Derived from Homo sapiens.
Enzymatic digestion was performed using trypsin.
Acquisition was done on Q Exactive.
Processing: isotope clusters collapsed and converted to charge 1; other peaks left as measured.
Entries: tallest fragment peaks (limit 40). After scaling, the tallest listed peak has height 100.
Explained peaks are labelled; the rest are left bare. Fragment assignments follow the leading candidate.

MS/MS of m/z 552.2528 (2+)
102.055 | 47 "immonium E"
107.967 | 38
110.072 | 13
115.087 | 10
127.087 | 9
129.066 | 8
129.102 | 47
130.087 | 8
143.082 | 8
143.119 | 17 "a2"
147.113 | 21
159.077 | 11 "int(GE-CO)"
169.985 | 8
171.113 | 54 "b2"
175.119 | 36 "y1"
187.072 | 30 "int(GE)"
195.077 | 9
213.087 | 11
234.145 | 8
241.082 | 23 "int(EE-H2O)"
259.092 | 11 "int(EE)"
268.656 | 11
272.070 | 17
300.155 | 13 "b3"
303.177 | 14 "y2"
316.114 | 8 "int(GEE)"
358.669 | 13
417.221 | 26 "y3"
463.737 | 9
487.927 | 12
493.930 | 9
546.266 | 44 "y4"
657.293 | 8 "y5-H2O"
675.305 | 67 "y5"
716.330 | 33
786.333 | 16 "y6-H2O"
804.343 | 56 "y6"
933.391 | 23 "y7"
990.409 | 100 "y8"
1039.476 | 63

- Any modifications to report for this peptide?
  Negative.

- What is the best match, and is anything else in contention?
  LGEEEENQR [99%]

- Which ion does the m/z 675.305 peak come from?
  It is y5 at m/z 675.305: the last 5 residues (EENQR), charge 1+.

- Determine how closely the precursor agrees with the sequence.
  The expected m/z is 552.2518, making the error +1.8 ppm.